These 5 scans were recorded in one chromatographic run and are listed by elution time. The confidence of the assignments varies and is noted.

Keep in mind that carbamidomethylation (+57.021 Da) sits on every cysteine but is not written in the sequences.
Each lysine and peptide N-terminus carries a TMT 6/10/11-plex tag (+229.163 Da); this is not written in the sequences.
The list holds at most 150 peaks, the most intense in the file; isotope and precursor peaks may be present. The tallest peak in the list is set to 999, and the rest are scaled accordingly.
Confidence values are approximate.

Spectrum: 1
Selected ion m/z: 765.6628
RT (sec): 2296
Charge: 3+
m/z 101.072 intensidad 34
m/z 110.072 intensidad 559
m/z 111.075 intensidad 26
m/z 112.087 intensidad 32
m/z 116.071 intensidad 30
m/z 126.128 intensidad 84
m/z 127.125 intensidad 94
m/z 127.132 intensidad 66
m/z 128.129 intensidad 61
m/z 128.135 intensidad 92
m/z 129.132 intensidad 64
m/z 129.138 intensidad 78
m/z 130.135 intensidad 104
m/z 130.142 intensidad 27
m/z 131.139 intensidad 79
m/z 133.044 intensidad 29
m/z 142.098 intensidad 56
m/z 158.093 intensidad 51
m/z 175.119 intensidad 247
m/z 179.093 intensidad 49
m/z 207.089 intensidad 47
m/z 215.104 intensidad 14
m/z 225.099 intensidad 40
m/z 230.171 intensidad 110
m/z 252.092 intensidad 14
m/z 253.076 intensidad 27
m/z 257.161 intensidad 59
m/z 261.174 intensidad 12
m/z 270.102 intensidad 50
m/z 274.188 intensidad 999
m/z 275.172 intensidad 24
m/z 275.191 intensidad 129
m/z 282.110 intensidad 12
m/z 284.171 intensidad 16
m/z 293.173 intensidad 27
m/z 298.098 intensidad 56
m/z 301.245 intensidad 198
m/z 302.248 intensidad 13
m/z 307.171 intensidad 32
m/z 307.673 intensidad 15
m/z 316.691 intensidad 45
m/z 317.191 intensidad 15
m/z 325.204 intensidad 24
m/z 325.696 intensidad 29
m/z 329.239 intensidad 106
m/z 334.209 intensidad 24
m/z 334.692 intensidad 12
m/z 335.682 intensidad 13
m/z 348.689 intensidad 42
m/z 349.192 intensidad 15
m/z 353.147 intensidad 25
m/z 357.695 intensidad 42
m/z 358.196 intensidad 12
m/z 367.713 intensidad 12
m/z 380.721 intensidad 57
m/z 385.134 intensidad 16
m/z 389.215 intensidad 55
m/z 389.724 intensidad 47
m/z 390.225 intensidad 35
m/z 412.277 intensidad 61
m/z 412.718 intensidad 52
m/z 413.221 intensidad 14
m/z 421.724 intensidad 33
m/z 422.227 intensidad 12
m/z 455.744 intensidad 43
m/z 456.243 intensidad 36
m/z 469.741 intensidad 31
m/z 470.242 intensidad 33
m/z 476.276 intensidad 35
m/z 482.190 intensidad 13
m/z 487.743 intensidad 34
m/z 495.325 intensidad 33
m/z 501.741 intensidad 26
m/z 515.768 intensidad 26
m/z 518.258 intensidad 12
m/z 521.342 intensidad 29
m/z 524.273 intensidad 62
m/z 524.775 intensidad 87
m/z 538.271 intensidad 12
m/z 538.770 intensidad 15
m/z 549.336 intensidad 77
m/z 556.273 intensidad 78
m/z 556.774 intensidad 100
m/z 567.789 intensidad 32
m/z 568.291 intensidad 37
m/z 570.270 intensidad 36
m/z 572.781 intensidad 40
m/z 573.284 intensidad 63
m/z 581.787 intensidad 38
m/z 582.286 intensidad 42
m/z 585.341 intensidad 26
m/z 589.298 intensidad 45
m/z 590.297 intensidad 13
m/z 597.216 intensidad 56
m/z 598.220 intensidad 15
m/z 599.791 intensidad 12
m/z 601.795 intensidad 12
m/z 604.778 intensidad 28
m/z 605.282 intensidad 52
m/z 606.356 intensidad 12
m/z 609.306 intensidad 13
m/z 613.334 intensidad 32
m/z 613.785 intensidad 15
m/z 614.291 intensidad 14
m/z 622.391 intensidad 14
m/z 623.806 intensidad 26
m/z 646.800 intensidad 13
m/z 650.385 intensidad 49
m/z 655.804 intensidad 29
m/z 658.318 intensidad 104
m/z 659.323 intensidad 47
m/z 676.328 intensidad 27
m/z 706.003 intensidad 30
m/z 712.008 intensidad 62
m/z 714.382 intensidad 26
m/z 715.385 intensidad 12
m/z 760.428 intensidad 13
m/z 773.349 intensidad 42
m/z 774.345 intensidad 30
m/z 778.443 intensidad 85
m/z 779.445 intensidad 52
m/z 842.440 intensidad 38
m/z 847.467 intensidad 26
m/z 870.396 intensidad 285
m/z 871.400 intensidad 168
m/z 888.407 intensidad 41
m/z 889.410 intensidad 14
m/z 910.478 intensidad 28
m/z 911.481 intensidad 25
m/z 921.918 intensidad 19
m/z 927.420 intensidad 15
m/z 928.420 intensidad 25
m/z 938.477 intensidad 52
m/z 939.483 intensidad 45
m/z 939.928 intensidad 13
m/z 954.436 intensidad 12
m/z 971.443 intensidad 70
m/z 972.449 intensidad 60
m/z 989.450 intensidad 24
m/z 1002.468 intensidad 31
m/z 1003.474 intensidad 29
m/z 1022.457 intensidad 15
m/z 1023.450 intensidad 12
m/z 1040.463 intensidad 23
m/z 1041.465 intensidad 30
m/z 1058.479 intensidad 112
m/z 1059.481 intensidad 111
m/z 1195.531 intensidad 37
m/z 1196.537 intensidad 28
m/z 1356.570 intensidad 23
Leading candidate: VM(ox)HTQCHST(ph)PDSAEDVR
Estimated confidence: 0.55
Could also be: VM(ox)HTQCHSTPDS(ph)AEDVR, 0.25; VM(ox)HTQCHS(ph)TPDSAEDVR, 0.20
The peaks do not settle the modification site.
From protein: Alpha-2-HS-glycoprotein (Ahsg, P29699) | Measured neutral mass: 2293.967 Da
Peak assignments for the leading candidate:
101.072 → Q immonium
110.072 → H immonium
111.075 → H immonium M+1
112.087 → R-17 immonium
126.128 → reporter ion
127.125 → reporter ion
127.132 → reporter ion
128.129 → reporter ion
128.135 → reporter ion
129.132 → reporter ion
129.138 → reporter ion
130.135 → reporter ion
130.142 → reporter ion
131.139 → reporter ion
133.044 → C(cam) immonium
158.093 → y1-17
175.119 → y1
207.089 → internal-HS-18
215.104 → internal-DV
225.099 → internal-HS
230.171 → cleaved tag
257.161 → y2-17
270.102 → internal-CH-28
274.188 → y2
275.191 → y2 M+1
298.098 → internal-CH
301.245 → a1
302.248 → a1 M+1
307.171 → b3^2
307.673 → b3^2 M+1
329.239 → b1
348.689 → b4-18^2
349.192 → b4-18^2 M+1
357.695 → b4^2
358.196 → b4^2 M+1
389.215 → y3
412.277 → b2-64
412.718 → b5-18^2
413.221 → b5-18^2 M+1
421.724 → b5^2
422.227 → b5^2 M+1
476.276 → b2
501.741 → b6^2
518.258 → y4
549.336 → b3-64
570.270 → b7^2
585.341 → a3
589.298 → y5
590.297 → y5 M+1
604.778 → b8-18^2
613.334 → b3
613.785 → b8^2
614.291 → b8^2 M+1
650.385 → b4-64
658.318 → y6-18
659.323 → y6-18 M+1
676.328 → y6
714.382 → b4
715.385 → b4 M+1
773.349 → y7-18
778.443 → b5-64
779.445 → b5-64 M+1
842.440 → b5
870.396 → y8-18
871.400 → y8-18 M+1
888.407 → y8
889.410 → y8 M+1
938.477 → b6-64
939.483 → b6-64 M+1
971.443 → y9-98
972.449 → y9-98 M+1
1002.468 → b6
1003.474 → b6 M+1
1058.479 → y10-98
1059.481 → y10-98 M+1
1195.531 → y11-98
1196.537 → y11-98 M+1

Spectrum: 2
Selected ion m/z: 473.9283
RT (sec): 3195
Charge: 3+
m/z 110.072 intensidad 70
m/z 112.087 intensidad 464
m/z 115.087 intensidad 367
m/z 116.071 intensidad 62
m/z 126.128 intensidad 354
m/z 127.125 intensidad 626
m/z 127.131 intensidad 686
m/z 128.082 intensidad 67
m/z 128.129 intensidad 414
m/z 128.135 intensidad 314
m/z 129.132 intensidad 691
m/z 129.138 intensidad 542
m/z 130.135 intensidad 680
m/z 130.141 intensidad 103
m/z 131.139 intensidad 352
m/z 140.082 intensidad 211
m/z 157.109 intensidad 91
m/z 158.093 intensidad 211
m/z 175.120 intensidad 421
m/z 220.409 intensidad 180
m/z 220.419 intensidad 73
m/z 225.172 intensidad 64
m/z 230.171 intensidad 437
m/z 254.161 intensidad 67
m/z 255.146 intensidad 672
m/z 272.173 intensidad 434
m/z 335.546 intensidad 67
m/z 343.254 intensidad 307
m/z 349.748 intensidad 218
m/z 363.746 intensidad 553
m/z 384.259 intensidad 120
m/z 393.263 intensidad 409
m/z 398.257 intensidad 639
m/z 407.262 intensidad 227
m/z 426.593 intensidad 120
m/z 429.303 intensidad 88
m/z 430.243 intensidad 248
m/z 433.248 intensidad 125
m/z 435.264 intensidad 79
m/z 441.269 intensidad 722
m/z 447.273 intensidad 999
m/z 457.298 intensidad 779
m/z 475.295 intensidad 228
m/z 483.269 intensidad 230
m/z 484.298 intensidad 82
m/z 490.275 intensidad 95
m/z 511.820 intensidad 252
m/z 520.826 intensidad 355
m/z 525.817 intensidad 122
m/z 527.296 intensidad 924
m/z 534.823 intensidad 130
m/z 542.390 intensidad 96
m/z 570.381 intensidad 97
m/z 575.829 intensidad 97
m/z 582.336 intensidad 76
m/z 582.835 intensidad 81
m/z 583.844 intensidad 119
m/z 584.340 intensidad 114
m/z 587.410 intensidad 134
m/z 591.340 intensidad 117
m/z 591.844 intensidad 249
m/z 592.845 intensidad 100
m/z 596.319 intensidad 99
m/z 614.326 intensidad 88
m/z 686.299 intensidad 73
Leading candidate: LNLRS(ph)PGTPR
Estimated confidence: 0.99
From protein: DIS3-like exonuclease 2 (Dis3l2, Q8CI75) | Measured neutral mass: 1418.763 Da | Residues the ladder does not order: G7-T8
Peak assignments:
112.087 → R-17 immonium
126.128 → reporter ion
127.125 → reporter ion
127.131 → reporter ion
128.129 → reporter ion
128.135 → reporter ion
129.132 → reporter ion
129.138 → reporter ion
130.135 → reporter ion
130.141 → reporter ion
131.139 → reporter ion
157.109 → y1-18
158.093 → y1-17
175.120 → y1
230.171 → cleaved tag
254.161 → y2-18
255.146 → y2-17
272.173 → y2
343.254 → b1
363.746 → b4^2
398.257 → b5-98^2
429.303 → a2
430.243 → y4
441.269 → precursor-98^3
457.298 → b2
490.275 → y9-98^2
525.817 → b8-98^2
527.296 → y5
542.390 → a3
570.381 → b3
596.319 → y6-98
614.326 → b9-18^2

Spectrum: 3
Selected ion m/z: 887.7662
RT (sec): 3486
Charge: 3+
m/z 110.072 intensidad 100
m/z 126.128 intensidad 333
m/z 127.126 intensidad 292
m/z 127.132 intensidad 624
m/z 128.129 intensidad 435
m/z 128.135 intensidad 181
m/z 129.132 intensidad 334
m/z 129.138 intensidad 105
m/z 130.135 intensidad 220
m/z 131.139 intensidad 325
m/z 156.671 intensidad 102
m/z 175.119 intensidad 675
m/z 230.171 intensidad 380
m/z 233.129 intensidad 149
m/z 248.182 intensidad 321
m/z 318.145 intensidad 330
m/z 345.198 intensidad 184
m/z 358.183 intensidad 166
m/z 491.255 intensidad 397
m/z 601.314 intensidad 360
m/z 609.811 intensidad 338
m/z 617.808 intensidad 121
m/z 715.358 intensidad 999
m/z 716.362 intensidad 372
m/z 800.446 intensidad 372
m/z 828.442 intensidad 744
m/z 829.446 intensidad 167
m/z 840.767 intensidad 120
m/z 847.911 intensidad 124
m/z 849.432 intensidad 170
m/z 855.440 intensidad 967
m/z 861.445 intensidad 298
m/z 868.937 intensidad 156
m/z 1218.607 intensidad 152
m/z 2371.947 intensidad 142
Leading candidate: DQQNLPYGVTPAS(ph)PSGHSQGRR
Estimated confidence: 0.85
From protein: Serine/threonine-protein kinase MARK2 (Mark2, Q05512) | Measured neutral mass: 2660.277 Da | Residues the ladder does not order: P6-S13, P14-R21
Peak assignments:
110.072 → H immonium
126.128 → reporter ion
127.126 → reporter ion
127.132 → reporter ion
128.129 → reporter ion
128.135 → reporter ion
129.132 → reporter ion
129.138 → reporter ion
130.135 → reporter ion
131.139 → reporter ion
175.119 → y1
230.171 → cleaved tag
318.145 → internal-PYG
345.198 → b1
491.255 → y9^2
601.314 → b3
609.811 → y12-98^2
715.358 → b4
716.362 → b4 M+1
800.446 → a5
828.442 → b5
829.446 → b5 M+1
1218.607 → y12-98

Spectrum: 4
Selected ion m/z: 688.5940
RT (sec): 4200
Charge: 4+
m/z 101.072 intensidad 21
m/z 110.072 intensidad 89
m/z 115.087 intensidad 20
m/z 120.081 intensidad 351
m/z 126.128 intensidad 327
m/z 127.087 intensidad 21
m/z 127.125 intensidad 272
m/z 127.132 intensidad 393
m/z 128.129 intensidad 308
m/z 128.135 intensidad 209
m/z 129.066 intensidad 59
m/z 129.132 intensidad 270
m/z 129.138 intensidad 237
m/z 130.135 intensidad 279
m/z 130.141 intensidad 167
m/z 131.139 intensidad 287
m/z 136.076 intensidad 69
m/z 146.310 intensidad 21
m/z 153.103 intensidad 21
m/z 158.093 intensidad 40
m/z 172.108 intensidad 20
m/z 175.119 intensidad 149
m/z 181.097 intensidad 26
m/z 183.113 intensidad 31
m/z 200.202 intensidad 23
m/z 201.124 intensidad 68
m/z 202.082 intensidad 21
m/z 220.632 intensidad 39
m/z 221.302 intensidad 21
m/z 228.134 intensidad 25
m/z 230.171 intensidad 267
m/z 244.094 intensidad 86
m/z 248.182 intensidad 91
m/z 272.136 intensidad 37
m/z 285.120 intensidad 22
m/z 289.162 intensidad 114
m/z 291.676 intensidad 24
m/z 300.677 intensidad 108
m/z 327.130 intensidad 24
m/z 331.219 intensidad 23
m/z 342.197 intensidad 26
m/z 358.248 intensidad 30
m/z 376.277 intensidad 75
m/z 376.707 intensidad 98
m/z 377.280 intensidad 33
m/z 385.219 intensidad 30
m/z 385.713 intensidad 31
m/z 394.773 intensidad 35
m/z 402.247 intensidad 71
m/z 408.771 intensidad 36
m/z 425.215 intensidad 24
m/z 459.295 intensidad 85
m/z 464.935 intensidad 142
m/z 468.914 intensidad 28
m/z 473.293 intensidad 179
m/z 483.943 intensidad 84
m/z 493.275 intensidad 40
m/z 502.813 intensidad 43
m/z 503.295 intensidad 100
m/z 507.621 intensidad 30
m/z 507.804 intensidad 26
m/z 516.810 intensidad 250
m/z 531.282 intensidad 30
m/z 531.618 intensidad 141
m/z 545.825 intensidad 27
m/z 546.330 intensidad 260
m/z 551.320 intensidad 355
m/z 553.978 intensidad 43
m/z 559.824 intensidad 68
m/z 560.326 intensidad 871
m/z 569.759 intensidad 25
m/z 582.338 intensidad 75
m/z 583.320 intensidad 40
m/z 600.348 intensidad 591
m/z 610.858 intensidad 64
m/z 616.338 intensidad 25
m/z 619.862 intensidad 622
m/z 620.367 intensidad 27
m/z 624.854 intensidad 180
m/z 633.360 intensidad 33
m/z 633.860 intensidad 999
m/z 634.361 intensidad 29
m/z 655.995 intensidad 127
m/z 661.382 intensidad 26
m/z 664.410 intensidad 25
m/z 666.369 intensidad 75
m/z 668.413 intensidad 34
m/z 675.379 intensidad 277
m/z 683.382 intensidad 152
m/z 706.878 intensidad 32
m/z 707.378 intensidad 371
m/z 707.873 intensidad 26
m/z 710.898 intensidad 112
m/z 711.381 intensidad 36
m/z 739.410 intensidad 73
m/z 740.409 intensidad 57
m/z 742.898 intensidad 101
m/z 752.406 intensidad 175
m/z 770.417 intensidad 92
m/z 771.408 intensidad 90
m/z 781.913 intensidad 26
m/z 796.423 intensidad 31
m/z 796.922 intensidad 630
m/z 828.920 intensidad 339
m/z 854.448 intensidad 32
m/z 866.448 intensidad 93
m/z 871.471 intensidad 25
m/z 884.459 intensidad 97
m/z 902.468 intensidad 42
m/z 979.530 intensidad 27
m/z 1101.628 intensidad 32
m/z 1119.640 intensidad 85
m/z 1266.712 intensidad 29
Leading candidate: KQTESSFM(ox)AGDINST(ph)PTLNR
Estimated confidence: 0.98
From protein: Adhesion G protein-coupled receptor L1 (Adgrl1, Q80TR1) | Measured neutral mass: 2750.347 Da | Residues the ladder does not order: K1-Q2, I12-T15
Peak assignments:
101.072 → Q immonium
120.081 → F immonium
126.128 → reporter ion
127.125 → reporter ion
127.132 → reporter ion
128.129 → reporter ion
128.135 → reporter ion
129.066 → internal-AG
129.132 → reporter ion
129.138 → reporter ion
130.135 → reporter ion
130.141 → reporter ion
131.139 → reporter ion
158.093 → y1-17
175.119 → y1
202.082 → internal-NS
228.134 → internal-IN
230.171 → cleaved tag
244.094 → internal-AGD
272.136 → y2-17
289.162 → y2
291.676 → y5-18^2
300.677 → y5^2
342.197 → y6-98^2
358.248 → b2^2
385.219 → y3-17
385.713 → y7-98^2
402.247 → y3
408.771 → b3^2
473.293 → b4^2
503.295 → y4
507.804 → b5-18^2
516.810 → b5^2
551.320 → b6-18^2
560.326 → b6^2
582.338 → y5-18
583.320 → y5-17
600.348 → y5
624.854 → b7-18^2
633.860 → b7^2
634.361 → b7^2 M+1
683.382 → y6-98
707.378 → b8^2
742.898 → b9^2
770.417 → y7-98
771.408 → b10^2
828.920 → b11^2
884.459 → y8-98
1101.628 → b6-18
1119.640 → b6
1266.712 → b7

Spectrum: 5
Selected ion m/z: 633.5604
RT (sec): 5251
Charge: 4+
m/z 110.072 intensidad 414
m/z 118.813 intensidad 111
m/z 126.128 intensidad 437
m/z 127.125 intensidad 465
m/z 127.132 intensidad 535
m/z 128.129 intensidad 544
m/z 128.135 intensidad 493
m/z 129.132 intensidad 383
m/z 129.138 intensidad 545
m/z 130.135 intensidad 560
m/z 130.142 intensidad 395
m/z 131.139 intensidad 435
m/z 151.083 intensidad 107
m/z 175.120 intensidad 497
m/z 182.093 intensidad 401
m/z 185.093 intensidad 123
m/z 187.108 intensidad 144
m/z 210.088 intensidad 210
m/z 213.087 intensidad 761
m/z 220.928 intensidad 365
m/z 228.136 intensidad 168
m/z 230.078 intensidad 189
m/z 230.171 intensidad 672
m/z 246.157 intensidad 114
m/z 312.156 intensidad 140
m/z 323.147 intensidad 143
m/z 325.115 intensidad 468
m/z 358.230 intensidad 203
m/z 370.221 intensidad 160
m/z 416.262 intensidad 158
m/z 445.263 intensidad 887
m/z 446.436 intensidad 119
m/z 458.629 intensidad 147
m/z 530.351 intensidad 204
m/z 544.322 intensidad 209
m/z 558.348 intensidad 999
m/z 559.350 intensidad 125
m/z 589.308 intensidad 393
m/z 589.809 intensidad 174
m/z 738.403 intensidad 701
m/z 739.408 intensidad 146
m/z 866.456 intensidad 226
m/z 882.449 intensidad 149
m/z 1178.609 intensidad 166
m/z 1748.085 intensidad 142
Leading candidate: QSLSS(ph)ADNLEPDVQGHQVAAR
Estimated confidence: 0.55
Could also be: QSLS(ph)SADNLEPDVQGHQVAAR, 0.40
The peaks do not settle the modification site.
From protein: Brefeldin A-inhibited guanine nucleotide-exchange protein 2 (Arfgef2, A2A5R2) | Measured neutral mass: 2530.212 Da
Peak assignments for the leading candidate:
110.072 → H immonium
126.128 → reporter ion
127.125 → reporter ion
127.132 → reporter ion
128.129 → reporter ion
128.135 → reporter ion
129.132 → reporter ion
129.138 → reporter ion
130.135 → reporter ion
130.142 → reporter ion
131.139 → reporter ion
175.120 → y1
185.093 → internal-PD-28
213.087 → internal-PD
228.136 → internal-NL
230.078 → internal-DN
230.171 → cleaved tag
246.157 → y2
312.156 → internal-PDV
323.147 → internal-QGH
358.230 → b1
416.262 → y4
445.263 → b2
530.351 → a3
544.322 → y5
558.348 → b3
559.350 → b3 M+1
589.308 → y11^2
589.809 → y11^2 M+1
738.403 → y7
739.408 → y7 M+1
866.456 → y8

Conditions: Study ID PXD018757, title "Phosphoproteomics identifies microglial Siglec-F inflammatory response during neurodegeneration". The sample originates from Mus musculus. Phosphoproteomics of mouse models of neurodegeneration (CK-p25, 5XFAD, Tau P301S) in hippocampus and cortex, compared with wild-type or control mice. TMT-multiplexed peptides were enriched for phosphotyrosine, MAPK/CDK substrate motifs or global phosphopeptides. Experimental condition: method: TMT labelled, phosphopeptide enrichment, LC-MS/MS. The peptides come from proteins digested with trypsin. MS2 fragmentation method: HCD.